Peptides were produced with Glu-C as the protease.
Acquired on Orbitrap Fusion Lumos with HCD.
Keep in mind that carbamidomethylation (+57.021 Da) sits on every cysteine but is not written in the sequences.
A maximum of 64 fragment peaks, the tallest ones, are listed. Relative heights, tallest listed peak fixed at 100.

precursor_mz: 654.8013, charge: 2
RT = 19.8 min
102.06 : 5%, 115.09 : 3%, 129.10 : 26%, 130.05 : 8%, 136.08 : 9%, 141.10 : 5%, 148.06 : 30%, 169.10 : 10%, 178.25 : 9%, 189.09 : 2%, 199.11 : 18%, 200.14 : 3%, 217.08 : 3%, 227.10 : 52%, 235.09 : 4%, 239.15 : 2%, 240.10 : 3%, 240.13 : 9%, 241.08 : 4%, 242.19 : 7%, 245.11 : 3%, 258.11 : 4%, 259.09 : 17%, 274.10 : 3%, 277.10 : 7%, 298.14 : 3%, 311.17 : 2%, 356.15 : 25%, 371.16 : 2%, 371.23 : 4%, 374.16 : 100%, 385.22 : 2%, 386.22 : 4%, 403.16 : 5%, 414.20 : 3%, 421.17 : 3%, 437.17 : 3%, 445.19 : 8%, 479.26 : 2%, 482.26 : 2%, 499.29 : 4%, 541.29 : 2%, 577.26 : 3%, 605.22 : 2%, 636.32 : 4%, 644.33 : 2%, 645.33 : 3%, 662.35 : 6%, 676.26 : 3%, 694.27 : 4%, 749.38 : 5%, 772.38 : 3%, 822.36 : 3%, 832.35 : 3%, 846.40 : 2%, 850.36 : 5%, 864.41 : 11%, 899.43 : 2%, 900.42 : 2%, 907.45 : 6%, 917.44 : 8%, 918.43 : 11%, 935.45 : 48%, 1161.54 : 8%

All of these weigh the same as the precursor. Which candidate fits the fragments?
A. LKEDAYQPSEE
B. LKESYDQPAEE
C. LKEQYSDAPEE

Answer: C

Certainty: almost certain
Matched peaks:
m/z 374.16: y3+
m/z 227.10: internal PE
m/z 935.45: b8+
m/z 148.06: y1+
m/z 356.15: y3-H2O+
m/z 199.11: internal PE-CO
m/z 259.09: y2-H2O+
m/z 864.41: b7+
m/z 918.43: b8-NH3+
m/z 169.10: internal AP
m/z 136.08: immonium Y
m/z 130.05: y1-H2O+
m/z 917.44: b8-H2O+
m/z 445.19: y4+
m/z 1161.54: b10+
m/z 277.10: y2+
m/z 242.19: b2+
m/z 662.35: b5+
m/z 907.45: a8+
m/z 141.10: internal AP-CO
m/z 102.06: immonium E
m/z 749.38: b6+
m/z 403.16: internal EQY-H2O
m/z 371.23: b3+
m/z 258.11: internal EQ
m/z 499.29: b4+
m/z 298.14: internal APE
m/z 645.33: b5-NH3+
m/z 240.10: internal EQ-H2O
m/z 274.10: internal SDA
m/z 421.17: internal EQY
m/z 437.17: internal YSDA
m/z 846.40: b7-H2O+
m/z 482.26: b4-NH3+
m/z 371.16: internal SDAP